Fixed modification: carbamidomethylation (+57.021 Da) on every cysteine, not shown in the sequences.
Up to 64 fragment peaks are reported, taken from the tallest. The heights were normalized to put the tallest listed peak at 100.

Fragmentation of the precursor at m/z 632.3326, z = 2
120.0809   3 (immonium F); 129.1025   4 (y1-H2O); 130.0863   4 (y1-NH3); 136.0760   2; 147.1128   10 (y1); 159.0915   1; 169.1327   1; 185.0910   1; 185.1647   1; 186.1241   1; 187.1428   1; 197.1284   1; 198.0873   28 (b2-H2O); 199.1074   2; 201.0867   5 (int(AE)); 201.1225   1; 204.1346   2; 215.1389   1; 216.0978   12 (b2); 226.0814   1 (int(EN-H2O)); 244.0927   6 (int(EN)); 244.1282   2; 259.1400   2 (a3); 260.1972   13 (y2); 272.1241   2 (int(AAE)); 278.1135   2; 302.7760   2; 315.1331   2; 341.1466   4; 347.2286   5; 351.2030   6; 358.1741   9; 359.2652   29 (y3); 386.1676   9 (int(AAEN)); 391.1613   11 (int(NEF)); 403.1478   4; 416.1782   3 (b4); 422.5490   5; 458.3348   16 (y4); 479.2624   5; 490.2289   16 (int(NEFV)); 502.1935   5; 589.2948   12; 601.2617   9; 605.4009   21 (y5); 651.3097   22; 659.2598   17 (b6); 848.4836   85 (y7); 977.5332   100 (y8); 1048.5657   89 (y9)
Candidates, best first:
  (carb)-TAAENEFVVLK (0.85)
PTMs: carbamylation on the N-terminus
Precursor mass error: -0.0 ppm
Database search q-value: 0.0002

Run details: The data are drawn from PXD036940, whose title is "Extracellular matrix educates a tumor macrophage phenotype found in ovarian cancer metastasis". Organism: Homo sapiens. Experimental condition: clinical group: ovarian cancer metastasis; extract: ECM enrichment, urea solubilization, trypsin digest. Digestion was done with trypsin. Instrument of acquisition: Q Exactive.